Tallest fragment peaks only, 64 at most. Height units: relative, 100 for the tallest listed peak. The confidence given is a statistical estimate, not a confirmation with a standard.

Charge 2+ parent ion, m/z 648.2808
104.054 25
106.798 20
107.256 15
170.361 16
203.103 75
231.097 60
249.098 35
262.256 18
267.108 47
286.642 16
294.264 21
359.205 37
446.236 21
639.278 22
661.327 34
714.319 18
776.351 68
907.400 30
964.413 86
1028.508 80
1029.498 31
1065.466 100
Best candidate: TETGMDTNSPSR (prob. 99%)
Mods: none
Elemental formula: C49H82N16O23S
Monoisotopic mass: 1294.5459 Da
Precursor error: +0.9 ppm
Intensity explained: 64%
Bond coverage: 7 of 11
Precursor neutral mass: 1294.547 Da
Order taken from the database: T1-E2, T7-N8, P10-R12
Marked peaks:
  104.054 Imm-M
  203.103 a2
  231.097 b2
  359.205 y3
  446.236 y4
  639.278 precursor-H2O^2+
  661.327 y6
  776.351 y7
  907.400 y8
  964.413 y9
  1065.466 y10

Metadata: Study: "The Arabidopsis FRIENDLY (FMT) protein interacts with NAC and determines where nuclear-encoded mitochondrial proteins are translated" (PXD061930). The sample is from Arabidopsis thaliana. Experimental condition: material: seedlings; time: 8 days growth, 6 h biotin labelling; medium: liquid medium; extract: streptavidin-purified biotinylated proteins, on-bead trypsin digest. The protease here was trypsin. Spectrometer: Q Exactive Plus.